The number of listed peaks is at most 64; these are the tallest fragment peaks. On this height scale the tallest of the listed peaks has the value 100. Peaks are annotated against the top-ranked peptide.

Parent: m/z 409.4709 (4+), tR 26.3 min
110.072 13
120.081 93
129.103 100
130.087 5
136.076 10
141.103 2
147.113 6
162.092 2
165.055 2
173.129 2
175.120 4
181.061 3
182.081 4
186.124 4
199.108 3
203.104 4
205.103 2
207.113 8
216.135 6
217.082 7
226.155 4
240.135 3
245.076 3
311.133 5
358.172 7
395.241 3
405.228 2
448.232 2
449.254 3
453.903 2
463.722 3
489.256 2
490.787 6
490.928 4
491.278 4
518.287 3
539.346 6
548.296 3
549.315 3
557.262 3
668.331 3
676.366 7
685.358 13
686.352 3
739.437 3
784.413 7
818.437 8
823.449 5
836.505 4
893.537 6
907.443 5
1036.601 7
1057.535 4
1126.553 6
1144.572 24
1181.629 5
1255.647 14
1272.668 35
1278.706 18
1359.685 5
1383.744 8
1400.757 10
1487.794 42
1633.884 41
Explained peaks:
110.07,imm(H)
120.08,imm(F)
129.10,y1-18
130.09,y1-17
147.11,y1
207.11,a2
216.14,internal-SK
449.25,y7^2+
548.30,y4
668.33,y5-17
685.36,y5
784.41,y6
1057.54,y8
1126.55,y9-18
1144.57,y9
1255.65,y10-17
1272.67,y10
1383.74,y11-17
1400.76,y11
1487.79,y12
Top candidate: FSKKSC[+57.0215]IVHRMNK
Est. probability: 0.99
Could also be: nothing close
PTMs: carbamidomethylation on C6 | Formula: C70H119N23O18S2 | Calculated monoisotopic mass: 1633.8545 Da | Precursor error: +0.0 ppm | Bond coverage: 10 of 12 | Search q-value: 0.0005 | Protein match: Gastrokine-1 (Gkn1, Q9CR36) | Organism: Mus musculus | Measured neutral mass: 1633.854 Da | Stretches of unproven order: R10-N12

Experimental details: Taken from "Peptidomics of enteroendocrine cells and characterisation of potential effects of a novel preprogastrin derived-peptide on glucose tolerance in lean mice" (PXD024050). In terms of species, the sample is from Mus musculus. Digestion: none; peptides measured without protease treatment. The instrument in this experiment was Q Exactive.